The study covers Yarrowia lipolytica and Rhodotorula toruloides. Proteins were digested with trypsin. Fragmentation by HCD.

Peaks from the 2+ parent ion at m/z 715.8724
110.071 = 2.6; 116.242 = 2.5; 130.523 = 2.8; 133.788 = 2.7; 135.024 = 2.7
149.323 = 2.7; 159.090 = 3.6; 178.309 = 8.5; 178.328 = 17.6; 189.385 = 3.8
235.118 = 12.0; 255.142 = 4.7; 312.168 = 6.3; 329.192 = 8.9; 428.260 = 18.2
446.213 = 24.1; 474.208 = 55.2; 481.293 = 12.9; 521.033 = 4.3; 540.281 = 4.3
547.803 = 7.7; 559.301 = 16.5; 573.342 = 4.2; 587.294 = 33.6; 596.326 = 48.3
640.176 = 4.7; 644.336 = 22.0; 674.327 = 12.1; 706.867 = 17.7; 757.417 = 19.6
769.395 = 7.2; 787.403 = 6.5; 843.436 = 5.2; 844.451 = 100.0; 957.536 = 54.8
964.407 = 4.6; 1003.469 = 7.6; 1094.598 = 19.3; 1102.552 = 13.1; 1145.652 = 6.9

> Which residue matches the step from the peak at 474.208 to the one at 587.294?
The residue mass of leucine or isoleucine (L/I) is 113.084, which matches the gap of 113.086.

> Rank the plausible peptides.
[Gln->pyro-Glu]-QGAPHLSLSEVGPR
Probability correct: 0.99

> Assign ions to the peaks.
Imm-H 110.07 | internal-PH 235.12 | y2-NH3 255.14 | y3-NH3 312.17 | y3 329.19 | y4 428.26 | a5 446.21 | b5 474.21 | y5-NH3 540.28 | y10²⁺ 547.80 | a6 559.30 | b6 587.29 | y11²⁺ 596.33 | y6 644.34 | b7 674.33 | precursor-H2O²⁺ 706.87 | y7 757.42 | b8-H2O 769.40 | b8 787.40 | y8 844.45 | y9 957.54 | y10 1094.60 | b11 1102.55

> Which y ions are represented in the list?
y3, y4, y6, y7, y8, y9, y10 and y11.

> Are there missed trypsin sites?
No.